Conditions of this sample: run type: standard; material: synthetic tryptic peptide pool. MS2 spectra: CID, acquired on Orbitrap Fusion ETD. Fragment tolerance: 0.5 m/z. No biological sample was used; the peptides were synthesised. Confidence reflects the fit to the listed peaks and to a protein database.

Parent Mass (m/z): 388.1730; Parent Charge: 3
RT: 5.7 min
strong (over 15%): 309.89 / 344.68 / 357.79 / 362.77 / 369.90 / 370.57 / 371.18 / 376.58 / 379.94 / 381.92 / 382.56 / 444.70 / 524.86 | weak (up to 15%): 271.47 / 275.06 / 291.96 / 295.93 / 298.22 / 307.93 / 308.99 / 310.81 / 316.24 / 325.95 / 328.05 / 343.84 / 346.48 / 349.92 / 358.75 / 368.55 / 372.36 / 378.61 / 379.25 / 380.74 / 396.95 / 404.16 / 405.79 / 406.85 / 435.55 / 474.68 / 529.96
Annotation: 344.68 y6^2, 444.70 y8^2, 524.86 y9^2, 275.06 b2, 404.16 b3
Proposed peptide: NC[Carbamidomethyl]EAFGHTAR
ID confidence: 95%
Mods: carbamidomethylation on C2; Precursor error: -1.2 ppm; Matched intensity: 13%; Bonds covered: 4 of 9; Neutral mass: 1161.497 Da; Order taken from the database: F5-R10